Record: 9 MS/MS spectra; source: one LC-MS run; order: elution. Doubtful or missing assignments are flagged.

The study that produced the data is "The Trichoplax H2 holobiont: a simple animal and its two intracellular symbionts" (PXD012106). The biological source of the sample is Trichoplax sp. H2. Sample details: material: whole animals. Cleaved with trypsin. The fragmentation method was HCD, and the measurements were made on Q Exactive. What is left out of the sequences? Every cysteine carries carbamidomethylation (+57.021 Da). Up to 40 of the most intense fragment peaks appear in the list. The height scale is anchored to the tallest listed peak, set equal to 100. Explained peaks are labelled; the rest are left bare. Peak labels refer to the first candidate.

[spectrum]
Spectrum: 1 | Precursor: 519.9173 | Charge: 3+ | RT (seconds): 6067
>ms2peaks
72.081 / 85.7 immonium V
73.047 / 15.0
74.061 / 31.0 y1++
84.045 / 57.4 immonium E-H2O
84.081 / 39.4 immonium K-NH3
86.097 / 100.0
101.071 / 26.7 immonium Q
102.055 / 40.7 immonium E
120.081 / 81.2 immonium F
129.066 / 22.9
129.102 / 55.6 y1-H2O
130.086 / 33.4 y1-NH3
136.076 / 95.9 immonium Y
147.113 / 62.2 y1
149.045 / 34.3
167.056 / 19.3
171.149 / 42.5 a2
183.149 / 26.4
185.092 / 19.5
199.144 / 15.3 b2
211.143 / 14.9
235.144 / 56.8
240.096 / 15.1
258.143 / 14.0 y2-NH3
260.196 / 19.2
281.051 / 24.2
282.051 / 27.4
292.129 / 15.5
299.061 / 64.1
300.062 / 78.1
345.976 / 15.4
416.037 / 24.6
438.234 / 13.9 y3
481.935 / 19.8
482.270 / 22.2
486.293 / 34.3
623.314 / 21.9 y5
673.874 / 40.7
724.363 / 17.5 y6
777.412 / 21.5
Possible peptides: {"VVQCFAETGQYQK": "fairly confident"}

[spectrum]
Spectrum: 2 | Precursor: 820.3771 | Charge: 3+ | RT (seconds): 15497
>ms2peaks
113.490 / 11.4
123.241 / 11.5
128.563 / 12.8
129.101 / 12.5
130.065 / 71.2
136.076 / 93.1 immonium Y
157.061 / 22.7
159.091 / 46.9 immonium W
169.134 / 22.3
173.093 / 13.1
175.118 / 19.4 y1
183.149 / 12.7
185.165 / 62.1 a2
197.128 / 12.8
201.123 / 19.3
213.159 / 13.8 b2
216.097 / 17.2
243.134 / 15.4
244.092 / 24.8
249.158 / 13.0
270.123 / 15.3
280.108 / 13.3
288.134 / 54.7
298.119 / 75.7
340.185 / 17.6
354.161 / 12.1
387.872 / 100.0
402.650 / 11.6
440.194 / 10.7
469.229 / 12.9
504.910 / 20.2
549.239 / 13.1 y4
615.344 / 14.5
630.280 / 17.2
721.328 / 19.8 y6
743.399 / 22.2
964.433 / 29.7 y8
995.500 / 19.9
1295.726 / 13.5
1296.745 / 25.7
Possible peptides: {"LVSSPCCIVTSQYGWTANMER": "fairly confident"}

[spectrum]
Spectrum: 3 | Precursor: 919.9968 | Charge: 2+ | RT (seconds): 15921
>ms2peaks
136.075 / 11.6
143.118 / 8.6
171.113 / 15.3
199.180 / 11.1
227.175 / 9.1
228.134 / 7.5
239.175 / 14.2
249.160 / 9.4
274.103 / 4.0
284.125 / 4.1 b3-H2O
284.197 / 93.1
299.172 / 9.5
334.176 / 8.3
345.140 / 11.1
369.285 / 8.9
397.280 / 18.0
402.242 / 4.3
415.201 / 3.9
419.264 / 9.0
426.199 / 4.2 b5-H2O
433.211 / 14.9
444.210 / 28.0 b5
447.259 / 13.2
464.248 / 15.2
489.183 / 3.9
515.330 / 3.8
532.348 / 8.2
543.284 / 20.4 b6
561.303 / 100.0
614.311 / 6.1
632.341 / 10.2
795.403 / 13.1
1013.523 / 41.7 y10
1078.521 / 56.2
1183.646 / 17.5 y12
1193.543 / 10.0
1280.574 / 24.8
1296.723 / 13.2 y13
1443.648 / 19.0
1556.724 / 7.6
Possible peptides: {"VSDAAVIGIPNIDGGELAK": "tentative"}
Likely interfering peptide: GLILYSDPADYAPPGYK (2+, m/z 920.46): 171.11 b2, 284.20 b3, 397.28 b4, 561.30 y5, 632.34 y6, 795.40 y7, 1078.52 y10, 1443.65 y13

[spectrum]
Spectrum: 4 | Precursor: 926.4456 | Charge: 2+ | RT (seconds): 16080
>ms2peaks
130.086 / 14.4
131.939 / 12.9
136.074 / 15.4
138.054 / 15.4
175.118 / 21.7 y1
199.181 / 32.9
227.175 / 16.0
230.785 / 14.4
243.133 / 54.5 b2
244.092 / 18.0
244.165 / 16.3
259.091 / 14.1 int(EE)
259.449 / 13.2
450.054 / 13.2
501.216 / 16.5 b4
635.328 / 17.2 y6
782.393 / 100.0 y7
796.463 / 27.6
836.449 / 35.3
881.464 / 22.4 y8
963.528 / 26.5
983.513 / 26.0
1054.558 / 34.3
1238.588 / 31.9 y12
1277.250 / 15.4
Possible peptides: {"IEEELGDNAVFAGANFR": "fairly confident"}

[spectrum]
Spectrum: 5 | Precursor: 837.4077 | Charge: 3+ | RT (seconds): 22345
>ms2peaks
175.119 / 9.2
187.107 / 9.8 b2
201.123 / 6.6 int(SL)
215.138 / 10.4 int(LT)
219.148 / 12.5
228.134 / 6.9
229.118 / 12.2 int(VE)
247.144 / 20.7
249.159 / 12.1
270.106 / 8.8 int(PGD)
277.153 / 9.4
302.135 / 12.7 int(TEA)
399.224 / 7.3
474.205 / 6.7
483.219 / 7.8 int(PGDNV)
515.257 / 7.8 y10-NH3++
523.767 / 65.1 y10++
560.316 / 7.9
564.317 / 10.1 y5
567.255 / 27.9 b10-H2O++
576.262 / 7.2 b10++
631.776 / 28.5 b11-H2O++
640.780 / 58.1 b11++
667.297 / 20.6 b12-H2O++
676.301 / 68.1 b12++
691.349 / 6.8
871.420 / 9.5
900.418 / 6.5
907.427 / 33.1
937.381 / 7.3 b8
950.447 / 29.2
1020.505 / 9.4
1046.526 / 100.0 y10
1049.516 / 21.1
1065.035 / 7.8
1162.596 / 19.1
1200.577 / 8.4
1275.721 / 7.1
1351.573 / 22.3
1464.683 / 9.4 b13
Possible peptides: {"SVEMHHESLTEALPGDNVGFNVK": "fairly confident"}

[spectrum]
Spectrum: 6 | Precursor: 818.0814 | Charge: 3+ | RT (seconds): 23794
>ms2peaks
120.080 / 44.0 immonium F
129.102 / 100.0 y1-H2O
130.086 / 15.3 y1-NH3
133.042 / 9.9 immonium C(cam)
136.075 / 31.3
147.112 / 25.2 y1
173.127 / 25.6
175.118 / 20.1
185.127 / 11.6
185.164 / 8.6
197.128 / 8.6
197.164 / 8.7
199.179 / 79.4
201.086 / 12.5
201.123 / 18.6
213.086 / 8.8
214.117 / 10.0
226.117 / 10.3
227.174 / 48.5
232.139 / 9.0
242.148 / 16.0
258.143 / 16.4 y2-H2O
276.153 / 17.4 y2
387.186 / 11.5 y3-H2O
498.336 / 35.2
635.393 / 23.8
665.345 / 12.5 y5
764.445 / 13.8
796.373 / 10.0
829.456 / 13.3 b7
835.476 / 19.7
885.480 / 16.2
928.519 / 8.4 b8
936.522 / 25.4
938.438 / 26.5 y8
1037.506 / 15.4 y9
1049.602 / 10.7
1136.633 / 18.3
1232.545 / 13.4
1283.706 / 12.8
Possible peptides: {"KLQISCVVEDDKVGTDFLEEK": "fairly confident"}
Likely interfering peptide: ILAETPVEHEDTGTDSYEFSLTAEHPIIR (4+, m/z 818.40): 175.12 y1, 227.17 b2, 498.34 y4, 635.39 y5, 835.48 y7, 936.52 y8, 1049.60 y9, 1136.63 y10, 1283.71 y11

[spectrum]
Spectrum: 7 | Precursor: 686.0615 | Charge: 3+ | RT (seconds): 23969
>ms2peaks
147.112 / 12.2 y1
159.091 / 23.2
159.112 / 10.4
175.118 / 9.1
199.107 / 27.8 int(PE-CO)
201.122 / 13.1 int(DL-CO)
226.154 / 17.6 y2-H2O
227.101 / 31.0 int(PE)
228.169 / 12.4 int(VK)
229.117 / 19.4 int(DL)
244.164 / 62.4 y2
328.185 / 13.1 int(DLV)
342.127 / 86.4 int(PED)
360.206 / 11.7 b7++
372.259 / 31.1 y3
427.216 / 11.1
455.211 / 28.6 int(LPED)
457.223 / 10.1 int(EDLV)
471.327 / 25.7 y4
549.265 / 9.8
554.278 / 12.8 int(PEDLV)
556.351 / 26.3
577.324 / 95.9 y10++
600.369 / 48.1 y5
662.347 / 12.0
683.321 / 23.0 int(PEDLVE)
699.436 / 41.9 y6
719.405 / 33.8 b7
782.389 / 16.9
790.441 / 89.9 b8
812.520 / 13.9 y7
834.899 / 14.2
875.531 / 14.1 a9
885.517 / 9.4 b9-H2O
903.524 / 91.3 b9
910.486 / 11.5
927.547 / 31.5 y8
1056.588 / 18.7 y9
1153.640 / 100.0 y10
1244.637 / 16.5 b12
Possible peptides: {"KIGASVYALPEDLVEVKPK": "confident"}

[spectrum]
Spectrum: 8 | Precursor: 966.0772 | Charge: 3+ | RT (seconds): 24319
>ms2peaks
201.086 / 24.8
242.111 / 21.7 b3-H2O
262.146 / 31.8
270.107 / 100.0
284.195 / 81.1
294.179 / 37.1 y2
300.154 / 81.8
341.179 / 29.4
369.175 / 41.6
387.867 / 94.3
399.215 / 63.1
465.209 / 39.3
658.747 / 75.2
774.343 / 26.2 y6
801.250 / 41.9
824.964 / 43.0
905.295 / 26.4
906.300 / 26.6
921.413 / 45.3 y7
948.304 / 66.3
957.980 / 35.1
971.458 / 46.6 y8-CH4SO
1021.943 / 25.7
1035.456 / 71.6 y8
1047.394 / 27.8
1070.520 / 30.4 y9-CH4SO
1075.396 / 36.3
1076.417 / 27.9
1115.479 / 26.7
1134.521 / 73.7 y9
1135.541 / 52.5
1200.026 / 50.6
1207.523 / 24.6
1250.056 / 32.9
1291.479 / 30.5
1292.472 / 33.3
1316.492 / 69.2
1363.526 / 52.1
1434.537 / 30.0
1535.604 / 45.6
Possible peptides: {"STAGDTHLGGEDFDNNMVNFFM[+15.9949]GEFK": "tentative"}

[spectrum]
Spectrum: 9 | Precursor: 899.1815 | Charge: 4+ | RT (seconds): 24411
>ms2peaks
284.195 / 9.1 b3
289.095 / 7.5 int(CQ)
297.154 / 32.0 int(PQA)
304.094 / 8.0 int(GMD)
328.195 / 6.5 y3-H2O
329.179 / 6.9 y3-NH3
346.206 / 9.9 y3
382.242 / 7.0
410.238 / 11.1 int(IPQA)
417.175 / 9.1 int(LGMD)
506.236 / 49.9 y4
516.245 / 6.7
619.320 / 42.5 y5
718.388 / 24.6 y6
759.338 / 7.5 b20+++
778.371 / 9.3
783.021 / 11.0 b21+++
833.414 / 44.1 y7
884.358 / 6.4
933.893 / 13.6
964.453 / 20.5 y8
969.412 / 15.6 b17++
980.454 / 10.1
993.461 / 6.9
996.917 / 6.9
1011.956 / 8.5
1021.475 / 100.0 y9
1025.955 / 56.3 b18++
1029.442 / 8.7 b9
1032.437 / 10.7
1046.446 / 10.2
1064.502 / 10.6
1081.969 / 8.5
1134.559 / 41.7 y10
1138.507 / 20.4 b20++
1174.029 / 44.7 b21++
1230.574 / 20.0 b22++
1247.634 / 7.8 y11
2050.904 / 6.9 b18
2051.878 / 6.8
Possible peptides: {"AIVDCGFEHPSAVQHECIPQAILGMDVICQAK": "fairly confident"}